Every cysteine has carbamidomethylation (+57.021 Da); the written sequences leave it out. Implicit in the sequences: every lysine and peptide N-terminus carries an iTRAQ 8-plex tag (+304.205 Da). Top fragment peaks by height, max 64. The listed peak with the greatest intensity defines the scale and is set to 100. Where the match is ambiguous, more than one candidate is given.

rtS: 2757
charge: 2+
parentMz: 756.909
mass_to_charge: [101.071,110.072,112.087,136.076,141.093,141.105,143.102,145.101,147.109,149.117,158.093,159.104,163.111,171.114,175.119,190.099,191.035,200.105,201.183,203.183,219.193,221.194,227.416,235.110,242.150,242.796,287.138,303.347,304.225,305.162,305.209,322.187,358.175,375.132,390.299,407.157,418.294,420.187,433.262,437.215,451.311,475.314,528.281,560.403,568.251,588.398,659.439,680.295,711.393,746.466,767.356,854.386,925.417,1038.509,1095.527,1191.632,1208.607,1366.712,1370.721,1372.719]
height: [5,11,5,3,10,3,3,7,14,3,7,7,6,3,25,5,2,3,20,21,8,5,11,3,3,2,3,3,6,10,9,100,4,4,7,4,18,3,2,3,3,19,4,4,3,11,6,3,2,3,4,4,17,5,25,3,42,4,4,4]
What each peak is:
y1 +R	175.12
y2 +F	322.19
y3 +D	437.22
y4 +M	568.25
y6 +AQ	767.36
y7 +S	854.39
y8 +A	925.42
y9 +I	1038.51
y10 +G	1095.53
b1 +L	418.29
b2 +G	475.31
b3 +I	588.40
b4 +A	659.44
b5 +S	746.47
b9	1191.63
y1-NH3	158.09
y2-NH3	305.16
y3-NH3	420.19
a1	390.30
a3	560.40
int GI	171.11
int AQ	200.11
int GIA	242.15
int ASAQ	358.18
int QMD	375.13
immonium Q	101.07
immonium R-NH3	112.09
Likeliest peptide: LGIASAQMDFR (firm, 99%)
Mods: only the fixed ones; Formula: C59[13C]7H109N18[15N]O19S; Theoretical neutral mass: 1511.8073 Da; Matched intensity: 56%; Bonds covered: 9 of 10

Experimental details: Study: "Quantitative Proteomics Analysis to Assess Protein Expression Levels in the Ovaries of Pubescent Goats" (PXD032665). The sample originates from Capra hircus. Sample conditions: strain: Anhui white goat; material: ovary; itraq mix: prepubertal and pubertal ovaries. Protease for the digest: trypsin. Recorded on Q Exactive HF.